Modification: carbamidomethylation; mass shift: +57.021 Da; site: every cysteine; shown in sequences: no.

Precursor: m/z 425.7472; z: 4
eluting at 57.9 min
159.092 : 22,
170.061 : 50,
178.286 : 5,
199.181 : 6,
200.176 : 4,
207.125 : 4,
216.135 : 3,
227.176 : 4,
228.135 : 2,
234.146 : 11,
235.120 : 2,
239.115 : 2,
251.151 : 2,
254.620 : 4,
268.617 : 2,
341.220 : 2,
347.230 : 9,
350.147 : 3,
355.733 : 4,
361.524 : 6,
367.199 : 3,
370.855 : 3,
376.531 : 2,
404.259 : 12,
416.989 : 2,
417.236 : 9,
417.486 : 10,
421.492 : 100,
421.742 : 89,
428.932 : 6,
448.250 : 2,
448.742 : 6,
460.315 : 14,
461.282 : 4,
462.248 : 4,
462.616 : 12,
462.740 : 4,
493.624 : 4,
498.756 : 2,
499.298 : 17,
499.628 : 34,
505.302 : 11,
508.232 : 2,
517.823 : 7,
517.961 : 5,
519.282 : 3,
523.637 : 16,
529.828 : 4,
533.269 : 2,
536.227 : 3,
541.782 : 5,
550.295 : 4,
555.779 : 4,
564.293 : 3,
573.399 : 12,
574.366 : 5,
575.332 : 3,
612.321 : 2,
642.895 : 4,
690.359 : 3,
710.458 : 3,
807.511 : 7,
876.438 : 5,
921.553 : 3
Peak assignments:
y2 234.15
y3 347.23
y4 460.32
y5 573.40
y6 710.46
y6^2 355.73
y7 807.51
y7^2 404.26
y8 921.55
y8^2 461.28
y9^2 517.82
y10^2 574.37
y11^2 642.90
y11^3 428.93
y12^3 462.62
y13^3 505.30
b9^2 564.29
b9^3 376.53
y2-H2O 216.14
b4-NH3 536.23
b4-NH3^2 268.62
b7-NH3 876.44
b9-NH3^2 555.78
b10-NH3^2 612.32
p-NH3^4 421.49
int LI-CO 199.18
int PH-CO 207.13
int LI 227.18
int IN 228.14
int PH 235.12
int TH 239.12
int HL 251.15
int LIN 341.22
int INPH 462.25
immonium W 159.09
p-NH3^4 M+1 421.74
What it could be:
#1 WQTHLINPHIILSK (confidence 0.99)
Elemental formula: C80H126N22O19
Mass error: +1.6 ppm
Share of listed intensity explained: 65%
Backbone bonds with an ion: 12 of 13
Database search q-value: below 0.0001
Taxon: Escherichia coli
Precursor neutral mass: 1698.960 Da
Residues the ladder does not order: S13-K14

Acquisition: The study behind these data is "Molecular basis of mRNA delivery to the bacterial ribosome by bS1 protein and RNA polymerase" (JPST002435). Organism: Escherichia coli. Sample conditions: fraction: peptide SEC fraction 10. Peptides were generated by digestion with trypsin. Instrument: Orbitrap Fusion Lumos; fragmentation: HCD.